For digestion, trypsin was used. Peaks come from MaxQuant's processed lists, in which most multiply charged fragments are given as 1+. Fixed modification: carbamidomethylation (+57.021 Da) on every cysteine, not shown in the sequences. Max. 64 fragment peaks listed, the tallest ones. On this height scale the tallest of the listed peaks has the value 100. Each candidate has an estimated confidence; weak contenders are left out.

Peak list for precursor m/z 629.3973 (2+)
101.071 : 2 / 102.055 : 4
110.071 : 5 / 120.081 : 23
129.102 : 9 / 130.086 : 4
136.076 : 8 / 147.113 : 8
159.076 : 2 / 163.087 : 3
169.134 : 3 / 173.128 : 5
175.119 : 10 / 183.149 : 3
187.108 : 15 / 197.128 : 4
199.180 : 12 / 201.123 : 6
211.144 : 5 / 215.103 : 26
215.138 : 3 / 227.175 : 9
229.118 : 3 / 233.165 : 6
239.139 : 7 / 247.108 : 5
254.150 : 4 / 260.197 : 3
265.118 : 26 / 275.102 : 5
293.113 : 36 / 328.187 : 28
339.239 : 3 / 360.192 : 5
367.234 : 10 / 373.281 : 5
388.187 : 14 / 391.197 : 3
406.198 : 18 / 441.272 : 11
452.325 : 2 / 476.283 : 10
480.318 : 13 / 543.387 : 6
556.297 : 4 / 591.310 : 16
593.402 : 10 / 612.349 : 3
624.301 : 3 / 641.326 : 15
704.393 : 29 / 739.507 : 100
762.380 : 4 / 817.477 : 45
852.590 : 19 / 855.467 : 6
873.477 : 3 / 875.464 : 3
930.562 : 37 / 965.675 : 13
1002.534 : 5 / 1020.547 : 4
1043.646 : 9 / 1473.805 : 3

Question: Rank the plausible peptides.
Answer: EYLLPVGIILK
Est. probability: 99%

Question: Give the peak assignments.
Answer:
* 102.055 = a1
* 129.102 = y1-H2O
* 130.086 = y1-NH3
* 136.076 = immonium Y
* 147.113 = y1
* 254.150 = int PVG
* 260.197 = y2
* 265.118 = a2
* 275.102 = b2-H2O
* 293.113 = b2
* 367.234 = int LPVG
* 373.281 = y3
* 388.187 = b3-H2O
* 406.198 = b3
* 480.318 = int PVGII
* 543.387 = y5
* 593.402 = int PVGIIL
* 739.507 = y7
* 852.590 = y8
* 965.675 = y9

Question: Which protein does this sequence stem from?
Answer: DNA-directed RNA polymerase subunit beta (LOC104242124, A0A1U7Y851, Nicotiana sylvestris), residues 238 to 248 (shared; other genes: 3).

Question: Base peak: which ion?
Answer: Assignment for m/z 739.507: y7, i.e. the last 7 residues (PVGIILK), charge 1+.